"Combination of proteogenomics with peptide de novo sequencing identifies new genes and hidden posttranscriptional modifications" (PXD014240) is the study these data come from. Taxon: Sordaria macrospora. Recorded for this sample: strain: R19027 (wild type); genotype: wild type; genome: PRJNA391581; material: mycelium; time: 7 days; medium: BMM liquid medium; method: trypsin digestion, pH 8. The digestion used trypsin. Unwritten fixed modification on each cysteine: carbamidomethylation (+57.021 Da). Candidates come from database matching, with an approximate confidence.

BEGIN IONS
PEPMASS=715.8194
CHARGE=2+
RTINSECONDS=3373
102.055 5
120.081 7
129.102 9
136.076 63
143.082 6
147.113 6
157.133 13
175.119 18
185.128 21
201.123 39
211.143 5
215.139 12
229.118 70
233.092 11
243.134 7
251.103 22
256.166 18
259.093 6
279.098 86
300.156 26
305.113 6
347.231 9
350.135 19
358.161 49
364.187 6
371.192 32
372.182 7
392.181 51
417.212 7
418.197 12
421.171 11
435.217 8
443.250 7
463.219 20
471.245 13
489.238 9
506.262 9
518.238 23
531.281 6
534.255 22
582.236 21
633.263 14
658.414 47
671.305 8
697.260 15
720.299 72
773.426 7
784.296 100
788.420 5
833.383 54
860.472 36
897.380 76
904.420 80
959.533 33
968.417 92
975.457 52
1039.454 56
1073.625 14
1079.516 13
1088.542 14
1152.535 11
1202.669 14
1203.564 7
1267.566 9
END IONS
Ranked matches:
* YDLAAISDMM(+15.99)ER (low)
* YDLAAISDM(+15.99)MER (low)
Same sequence; the site is what is uncertain.
Neutral mass: 1429.624 Da
Annotated peaks under the best match: 175.119 = y1 | 582.236 = y4 | 697.260 = y5 | 784.296 = y6 | 897.380 = y7 | 968.417 = y8 | 1039.454 = y9 | 1152.535 = y10 | 1267.566 = y11 | 279.098 = b2 | 392.181 = b3 | 463.219 = b4 | 534.255 = b5 | 518.238 = y4-CH4SO | 633.263 = y5-CH4SO | 720.299 = y6-CH4SO | 833.383 = y7-CH4SO | 904.420 = y8-CH4SO | 975.457 = y9-CH4SO | 1088.542 = y10-CH4SO | 1203.564 = y11-CH4SO | 251.103 = a2 | 364.187 = a3 | 506.262 = a5 | 143.082 = int. AA | 157.133 = int. LA-CO | 185.128 = int. LA | 201.123 = int. IS | 256.166 = int. LAA | 300.156 = int. DLA | 371.192 = int. DLAA | 102.055 = imm(E) | 136.076 = imm(Y)
Likely co-fragmented peptide: VEEIVSDPTLSLK (2+), giving 147.113 = y1 | 229.118 = b2 | 347.231 = y3 | 358.161 = b3 | 471.245 = b4 | 658.414 = y6 | 860.472 = y8